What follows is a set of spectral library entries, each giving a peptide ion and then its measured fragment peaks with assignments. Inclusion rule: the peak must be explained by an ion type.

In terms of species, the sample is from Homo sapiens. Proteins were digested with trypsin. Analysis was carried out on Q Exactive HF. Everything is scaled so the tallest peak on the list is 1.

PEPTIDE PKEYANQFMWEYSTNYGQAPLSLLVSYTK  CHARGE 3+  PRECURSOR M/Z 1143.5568
248.16  0.031 [y2]; 265.12  0.030 [YT internal]; 466.20  0.031 [YSTN internal]; 498.26  0.208 [y4]; 524.34  0.035 [PLSLL internal];
589.30  0.030 [b5]; 597.32  0.089 [y5]; 710.41  0.041 [y6]; 794.35  0.033 [b12^2+]; 823.50  0.038 [y7];
831.40  0.046 [b7]; 910.52  0.102 [y8]; 978.47  0.137 [b8]; 1092.50  0.035 [b9-17]; 1109.51  0.225 [b9];
1120.67  1.000 [y10]; 1137.55  0.038 [precursor-18^3+]; 1146.48  0.035 [b19-17^2+]; 1191.70  0.344 [y11]; 1295.60  0.146 [b10];
1319.74  0.086 [y12]; 1376.78  0.456 [y13]; 1424.62  0.138 [b11]; 1539.84  0.167 [y14]; 1587.72  0.107 [b12];
1653.86  0.122 [y15]; 1674.71  0.047 [b13]; 1841.94  0.050 [y17]
Chance of being right: 0.99

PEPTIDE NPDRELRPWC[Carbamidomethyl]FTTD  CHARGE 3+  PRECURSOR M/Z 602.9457
133.04  0.079 [imm C(cam)]; 134.04  0.812 [y1]; 159.09  0.082 [imm W]; 217.08  0.364 [y2-18]; 235.09  1.000 [y2];
444.17  0.052 [PWC[Carbamidomethyl] internal]; 582.80  0.186 [b9^2+]; 612.27  0.196 [b5]; 654.30  0.183 [b10-17^2+]; 662.81  0.711 [b10^2+];
736.35  0.521 [b11^2+]; 777.87  0.695 [b12-18^2+]; 786.87  0.559 [b12^2+]; 828.39  0.172 [b13-18^2+]; 837.40  0.271 [b13^2+];
864.43  0.079 [b7-17]; 881.45  0.062 [b7]
Chance of being right: 0.99

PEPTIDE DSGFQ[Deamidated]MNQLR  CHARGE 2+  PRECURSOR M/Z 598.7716
84.04  0.077 [imm Q-17]; 86.10  0.628 [imm L/I]; 88.04  0.039 [a1]; 101.07  0.035 [imm Q]; 120.08  0.854 [imm F];
175.07  0.282 [a2]; 175.12  0.328 [y1]; 177.10  0.285 [GF-28 internal]; 185.06  0.258 [b2-18]; 203.07  0.156 [b2];
205.10  0.113 [GF internal]; 242.08  0.475 [b3-18]; 249.12  0.069 [FQ[Deamidated]-28 internal]; 260.09  0.156 [b3]; 277.12  0.076 [FQ[Deamidated] internal];
288.20  0.151 [y2]; 379.16  0.127 [a4]; 407.16  0.082 [b4]; 416.26  0.136 [y3]; 530.30  0.350 [y4];
661.34  0.818 [y5]; 773.36  0.041 [y6-17]; 790.39  1.000 [y6]; 937.46  0.168 [y7]; 994.48  0.276 [y8]
Chance of being right: 0.99